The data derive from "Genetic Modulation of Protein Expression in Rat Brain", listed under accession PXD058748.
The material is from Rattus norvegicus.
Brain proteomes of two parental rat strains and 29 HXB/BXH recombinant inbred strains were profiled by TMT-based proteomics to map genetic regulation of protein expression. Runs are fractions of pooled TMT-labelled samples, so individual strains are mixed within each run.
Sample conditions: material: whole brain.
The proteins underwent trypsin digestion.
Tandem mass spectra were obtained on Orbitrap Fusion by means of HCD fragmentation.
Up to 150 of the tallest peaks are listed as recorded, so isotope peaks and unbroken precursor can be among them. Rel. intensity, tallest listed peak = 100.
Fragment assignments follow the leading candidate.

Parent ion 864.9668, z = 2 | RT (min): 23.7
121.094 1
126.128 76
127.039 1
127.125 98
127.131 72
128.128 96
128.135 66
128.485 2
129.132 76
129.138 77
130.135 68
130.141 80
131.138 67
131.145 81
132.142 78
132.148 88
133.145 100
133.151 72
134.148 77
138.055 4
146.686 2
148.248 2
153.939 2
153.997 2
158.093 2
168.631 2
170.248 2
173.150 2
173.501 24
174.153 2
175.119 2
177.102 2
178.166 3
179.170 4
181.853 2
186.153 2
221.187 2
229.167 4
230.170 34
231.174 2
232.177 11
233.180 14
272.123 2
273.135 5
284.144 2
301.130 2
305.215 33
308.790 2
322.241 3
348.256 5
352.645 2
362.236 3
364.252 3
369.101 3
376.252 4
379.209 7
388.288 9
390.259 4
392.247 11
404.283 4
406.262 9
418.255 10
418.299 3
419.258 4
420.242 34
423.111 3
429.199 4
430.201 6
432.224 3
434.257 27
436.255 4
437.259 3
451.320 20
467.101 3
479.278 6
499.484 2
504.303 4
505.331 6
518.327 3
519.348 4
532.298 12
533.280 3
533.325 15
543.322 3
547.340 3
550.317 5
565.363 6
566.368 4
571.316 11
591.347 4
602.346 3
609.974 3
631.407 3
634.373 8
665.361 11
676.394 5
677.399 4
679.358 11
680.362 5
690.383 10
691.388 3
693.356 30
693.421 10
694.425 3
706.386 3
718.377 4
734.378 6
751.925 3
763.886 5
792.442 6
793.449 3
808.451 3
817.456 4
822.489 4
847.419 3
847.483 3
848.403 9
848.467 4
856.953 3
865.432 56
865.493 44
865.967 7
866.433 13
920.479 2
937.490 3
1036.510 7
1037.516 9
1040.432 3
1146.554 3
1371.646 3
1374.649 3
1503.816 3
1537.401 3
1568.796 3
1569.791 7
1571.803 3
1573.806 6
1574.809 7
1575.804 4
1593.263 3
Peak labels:
- 451.320: y1 +K[+304.2071]
- 565.363: y2 +N
- 693.421: y3 +Q
- 808.451: y4 +D
- 937.490: y5 +E
- 392.247: b1 +[+304.2071]-S
- 479.278: b2 +S
- 550.317: b3 +A
- 679.358: b4 +E
- 792.442: b5 +L
- 1036.510: b7 +ED
- 676.394: y3-NH3
- 1146.554: b8-H2O
- 364.252: a1
- 305.215: whole tag
- 126.128: reporter
- 127.125: reporter
- 127.131: reporter
- 128.128: reporter
- 128.135: reporter
- 129.132: reporter
- 129.138: reporter
- 130.135: reporter
- 130.141: reporter
- 131.138: reporter
- 131.145: reporter
- 132.142: reporter
- 132.148: reporter
- 133.145: reporter
- 133.151: reporter
- 134.148: reporter
- 566.368: y2 M+1
- 677.399: y3-NH3 M+1
- 680.362: b4 M+1
- 694.425: y3 M+1
- 793.449: b5 M+1
- 1037.516: b7 M+1
Peptide: [+304.2071]-SSAELEDQNK[+304.2071]
Conf.: very strong, 99%
Chemical formula: C60[13C]14H123N15[15N]4O27 | Calculated mass: 1727.9187 Da | Precursor error: +0.2 ppm | Matched intensity: 68% | Cleavages seen: 9 of 9 | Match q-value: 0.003 | Neutral mass: 1727.919 Da | Stretches of unproven order: none